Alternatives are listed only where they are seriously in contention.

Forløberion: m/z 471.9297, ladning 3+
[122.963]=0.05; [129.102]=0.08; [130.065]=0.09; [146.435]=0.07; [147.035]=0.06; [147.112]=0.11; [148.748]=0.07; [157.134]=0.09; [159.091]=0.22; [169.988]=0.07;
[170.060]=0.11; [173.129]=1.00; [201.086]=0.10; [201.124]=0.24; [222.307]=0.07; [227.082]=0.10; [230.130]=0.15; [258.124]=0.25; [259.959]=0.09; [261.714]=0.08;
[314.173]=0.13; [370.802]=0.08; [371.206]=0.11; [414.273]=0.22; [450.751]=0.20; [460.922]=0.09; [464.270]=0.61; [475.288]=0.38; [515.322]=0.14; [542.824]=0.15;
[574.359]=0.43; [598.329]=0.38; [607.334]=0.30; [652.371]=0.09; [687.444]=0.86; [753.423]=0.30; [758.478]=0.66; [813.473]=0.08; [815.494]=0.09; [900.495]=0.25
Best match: SLEALFTHTPGIK - 99%
Modified residues: none
Chemical formula: C65H104N16O19
Calculated mass: 1412.7664 Da
Error: +0.6 ppm
Share of listed intensity explained: 40%
Cleavages seen: 7 of 12
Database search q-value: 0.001
Source protein: Pyruvate dehydrogenase E1 component subunit beta (pdhB, A0A0D8FUC0)
Taxon: Ferrimicrobium acidiphilum
Observed mass: 1412.767 Da
Peptide ends: one end was not made by the enzyme
Stretches of unproven order: S1-L2, E3-L5, P10-I12
Annotation: [(173.13, "a2"), (598.33, "y11-H2O²⁺"), (753.42, "y7"), (607.33, "y11²⁺"), (900.50, "y8"), (201.12, "b2"), (414.27, "y4"), (450.75, "y8²⁺"), (515.32, "y5"), (314.17, "internal LEA"), (147.11, "y1"), (652.37, "y6"), (129.10, "y1-H2O")]

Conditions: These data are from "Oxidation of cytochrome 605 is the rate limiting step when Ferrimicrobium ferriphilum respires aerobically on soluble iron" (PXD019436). Taxon: Ferrimicrobium acidiphilum DSM 19497. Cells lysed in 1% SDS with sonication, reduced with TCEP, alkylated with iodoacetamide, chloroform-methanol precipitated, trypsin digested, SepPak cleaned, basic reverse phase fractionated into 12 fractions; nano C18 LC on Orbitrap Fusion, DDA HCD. The sample: strain: DSM 19497; material: cells. Protein cleavage by trypsin. How were the spectra acquired? On Orbitrap Fusion, using HCD.